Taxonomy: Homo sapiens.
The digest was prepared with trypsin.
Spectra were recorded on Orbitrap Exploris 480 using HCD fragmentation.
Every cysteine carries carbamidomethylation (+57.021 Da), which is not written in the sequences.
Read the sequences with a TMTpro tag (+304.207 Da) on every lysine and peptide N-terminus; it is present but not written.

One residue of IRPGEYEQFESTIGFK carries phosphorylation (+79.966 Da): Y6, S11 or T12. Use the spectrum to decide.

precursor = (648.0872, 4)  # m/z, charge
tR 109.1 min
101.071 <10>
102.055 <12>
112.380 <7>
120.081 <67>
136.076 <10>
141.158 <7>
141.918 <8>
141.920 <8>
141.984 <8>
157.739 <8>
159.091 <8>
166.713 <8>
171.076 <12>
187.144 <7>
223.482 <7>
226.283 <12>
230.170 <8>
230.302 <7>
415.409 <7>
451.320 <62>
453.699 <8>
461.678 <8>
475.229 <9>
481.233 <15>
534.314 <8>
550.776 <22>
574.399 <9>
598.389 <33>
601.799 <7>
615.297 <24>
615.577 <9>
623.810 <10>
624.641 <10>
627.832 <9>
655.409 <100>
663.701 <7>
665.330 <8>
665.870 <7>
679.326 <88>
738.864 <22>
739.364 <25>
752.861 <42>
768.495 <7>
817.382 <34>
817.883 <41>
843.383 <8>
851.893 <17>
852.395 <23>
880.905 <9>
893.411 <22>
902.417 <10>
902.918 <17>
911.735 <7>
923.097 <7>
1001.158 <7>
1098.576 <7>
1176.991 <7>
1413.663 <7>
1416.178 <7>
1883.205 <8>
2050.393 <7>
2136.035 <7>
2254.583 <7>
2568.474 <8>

Looking at b8²⁺ at 679.326, b9²⁺ at 752.861 and b10²⁺ at 817.382, the match is with Y6, not with S11. What is seen for b8²⁺ at 679.326, b9²⁺ at 752.861 and b10²⁺ at 817.382 fits Y6 and does not fit T12. The peptide is IRPGEY[Phospho]EQFESTIGFK; the site is Y6.

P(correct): 99%
Peak assignments: immonium Q 101.071; immonium E 102.055; immonium F 120.081; immonium Y 136.076; y1 451.320; b6²⁺ 550.776; b2 574.399; y2 598.389; b7²⁺ 615.297; y3 655.409; b8²⁺ 679.326; b9²⁺ 752.861; y4 768.495; b10²⁺ 817.382; b10²⁺ isotope 817.883; b11-H2O²⁺ 851.893; b11-H2O²⁺ isotope 852.395; b12-H2O²⁺ 902.417; b12-H2O²⁺ isotope 902.918